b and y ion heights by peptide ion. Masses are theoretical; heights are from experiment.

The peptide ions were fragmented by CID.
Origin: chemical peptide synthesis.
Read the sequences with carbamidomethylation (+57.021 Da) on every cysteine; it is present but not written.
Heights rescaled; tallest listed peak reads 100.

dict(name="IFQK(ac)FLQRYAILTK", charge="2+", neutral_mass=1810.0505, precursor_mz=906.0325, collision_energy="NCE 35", peakList=[(361.245, 25.0, "y3"), (389.218, 3.0, "b3"), (474.329, 16.0, "y4"), (496.798, 1.0, "y8++"), (545.366, 11.0, "y5"), (552.322, 32.0, "b8++"), (553.340, 2.0, "y9++"), (559.324, 10.0, "b4"), (626.874, 1.0, "y10++"), (633.853, 23.0, "b9++"), (669.372, 75.0, "b10++"), (706.392, 11.0, "b5"), (708.429, 11.0, "y6"), (711.927, 7.0, "y11++"), (725.914, 22.0, "b11++"), (775.956, 23.0, "y12++"), (782.456, 5.0, "b12++"), (819.476, 9.0, "b6"), (832.980, 18.0, "b13++"), (849.490, 15.0, "y13++"), (864.530, 23.0, "y7"), (947.535, 8.0, "b7"), (992.589, 15.0, "y8"), (1103.636, 20.0, "b8"), (1105.673, 16.0, "y9"), (1252.741, 19.0, "y10"), (1266.699, 20.0, "b9"), (1337.736, 76.0, "b10"), (1422.847, 17.0, "y11"), (1450.821, 100.0, "b11"), (1550.905, 1.0, "y12"), (1563.905, 73.0, "b12"), (1664.952, 13.0, "b13")])

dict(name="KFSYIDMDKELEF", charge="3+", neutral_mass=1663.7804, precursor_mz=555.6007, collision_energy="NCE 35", peakList=[(166.086, 7.2, "y1"), (295.129, 2.9, "y2"), (443.212, 1.4, "b7++"), (456.213, 2.9, "y7++"), (500.726, 4.3, "b8++"), (513.726, 1.4, "y8++"), (526.266, 2.9, "b4"), (537.255, 2.9, "y4"), (629.295, 2.9, "b10++"), (639.350, 4.3, "b5"), (665.350, 1.4, "y5"), (685.837, 31.9, "b11++"), (750.358, 100.0, "b12++"), (754.377, 5.8, "b6"), (780.377, 4.3, "y6")])

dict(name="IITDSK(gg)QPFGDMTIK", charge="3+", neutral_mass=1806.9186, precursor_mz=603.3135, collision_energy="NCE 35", peakList=[(227.175, 15.0, "b2"), (328.223, 2.0, "b3"), (386.714, 1.0, "b6++"), (406.205, 1.0, "y7++"), (443.250, 2.0, "b4"), (450.743, 8.0, "b7++"), (454.731, 38.0, "y8++"), (492.285, 2.0, "y4"), (499.269, 2.0, "b8++"), (518.760, 3.0, "y9++"), (530.282, 4.0, "b5"), (572.803, 6.0, "b9++"), (639.829, 3.0, "y10++"), (664.333, 11.0, "y6"), (683.345, 5.0, "y11++"), (740.859, 7.0, "y12++"), (772.420, 5.0, "b6"), (774.872, 1.0, "b13++"), (791.383, 100.0, "y13++"), (811.402, 4.0, "y7"), (831.414, 2.0, "b14++"), (847.925, 10.0, "y14++"), (900.479, 10.0, "b7"), (908.455, 27.0, "y8"), (1036.513, 1.0, "y9")])

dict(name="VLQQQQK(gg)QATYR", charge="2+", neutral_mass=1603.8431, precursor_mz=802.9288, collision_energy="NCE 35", peakList=[(338.182, 37.0, "y2"), (341.218, 13.0, "b3"), (439.230, 70.0, "y3"), (469.277, 10.0, "b4"), (484.270, 1.0, "b7++"), (504.765, 2.0, "y7++"), (510.267, 90.0, "y4"), (568.794, 4.0, "y8++"), (597.336, 19.0, "b5"), (632.823, 10.0, "y9++"), (638.326, 100.0, "y5"), (696.853, 38.0, "y10++"), (725.394, 22.0, "b6"), (753.395, 37.0, "y11++"), (880.464, 81.0, "y6"), (967.532, 36.0, "b7"), (1008.522, 82.0, "y7"), (1095.591, 30.0, "b8"), (1136.581, 68.0, "y8"), (1166.628, 32.0, "b9"), (1264.639, 51.0, "y9"), (1267.675, 18.0, "b10"), (1392.698, 6.0, "y10"), (1430.739, 19.0, "b11")])

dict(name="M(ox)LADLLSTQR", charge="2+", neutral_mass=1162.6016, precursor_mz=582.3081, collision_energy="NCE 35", peakList=[(175.119, 2.0, "y1"), (261.127, 29.0, "b2"), (303.178, 7.0, "y2"), (332.164, 23.0, "b3"), (404.225, 23.0, "y3"), (447.191, 20.0, "b4"), (452.248, 2.0, "y8++"), (491.257, 100.0, "y4"), (508.790, 3.0, "y9++"), (560.275, 42.0, "b5"), (604.341, 66.0, "y5"), (673.359, 51.0, "b6"), (717.425, 31.0, "y6"), (760.391, 15.0, "b7"), (832.452, 81.0, "y7"), (861.439, 8.0, "b8"), (903.489, 81.0, "y8"), (989.497, 5.0, "b9"), (1016.573, 3.0, "y9")])

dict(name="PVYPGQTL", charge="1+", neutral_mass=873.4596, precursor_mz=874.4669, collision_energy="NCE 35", peakList=[(360.192, 1.0, "b3"), (418.230, 2.0, "y4"), (457.245, 1.0, "b4"), (514.266, 2.0, "b5"), (515.282, 100.0, "y5"), (642.325, 14.0, "b6"), (678.346, 53.0, "y6"), (743.372, 16.0, "b7")])

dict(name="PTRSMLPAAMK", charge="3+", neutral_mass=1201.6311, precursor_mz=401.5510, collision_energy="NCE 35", peakList=[(147.113, 4.0, "y1"), (175.099, 2.0, "y3++"), (199.108, 1.0, "b2"), (259.144, 44.0, "y5++"), (278.153, 2.0, "y2"), (287.144, 15.0, "b5++"), (315.686, 5.0, "y6++"), (343.686, 36.0, "b6++"), (349.190, 5.0, "y3"), (355.209, 3.0, "b3"), (381.206, 2.0, "y7++"), (392.213, 26.0, "b7++"), (420.228, 8.0, "y4"), (427.731, 4.0, "b8++"), (442.241, 1.0, "b4"), (463.250, 12.0, "b9++"), (502.773, 9.0, "y9++"), (517.280, 100.0, "y5"), (528.770, 1.0, "b10++"), (553.296, 13.0, "y10++"), (573.281, 17.0, "b5"), (630.364, 3.0, "y6"), (686.365, 21.0, "b6"), (925.492, 2.0, "b9")])

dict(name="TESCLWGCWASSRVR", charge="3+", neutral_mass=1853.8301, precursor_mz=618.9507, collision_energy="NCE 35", peakList=[(231.098, 7.0, "b2"), (318.130, 2.0, "b3"), (511.253, 3.0, "y8++"), (539.764, 15.0, "y9++"), (591.244, 3.0, "b5"), (632.804, 21.0, "y10++"), (689.346, 10.0, "y11++"), (769.361, 13.0, "y12++"), (812.877, 100.0, "y13++"), (877.398, 2.0, "y14++")])

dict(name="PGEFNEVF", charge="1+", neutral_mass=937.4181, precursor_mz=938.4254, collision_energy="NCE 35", peakList=[(284.124, 6.0, "b3"), (394.197, 2.0, "y3"), (431.193, 17.0, "b4"), (545.235, 14.0, "b5"), (655.309, 2.0, "y5"), (674.278, 35.0, "b6"), (773.346, 100.0, "b7")])

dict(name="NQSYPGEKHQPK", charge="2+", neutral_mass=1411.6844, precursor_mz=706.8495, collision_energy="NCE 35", peakList=[(243.109, 10.6, "b2"), (244.166, 13.6, "y2"), (330.141, 7.6, "b3"), (372.224, 4.5, "y3"), (383.714, 7.6, "y6++"), (412.225, 6.1, "y7++"), (452.712, 1.5, "b8++"), (460.751, 12.1, "y8++"), (493.204, 4.5, "b4"), (509.283, 10.6, "y4"), (521.241, 1.5, "b9++"), (542.283, 7.6, "y9++"), (585.270, 27.3, "b10++"), (590.257, 4.5, "b5"), (633.797, 13.6, "b11++"), (637.378, 18.2, "y5"), (647.278, 7.6, "b6"), (649.828, 12.1, "y11++"), (766.421, 6.1, "y6"), (776.321, 7.6, "b7"), (823.442, 6.1, "y7"), (904.416, 6.1, "b8"), (920.495, 100.0, "y8"), (1041.475, 3.0, "b9"), (1083.558, 16.7, "y9"), (1169.533, 27.3, "b10"), (1170.590, 33.3, "y10"), (1266.586, 3.0, "b11")])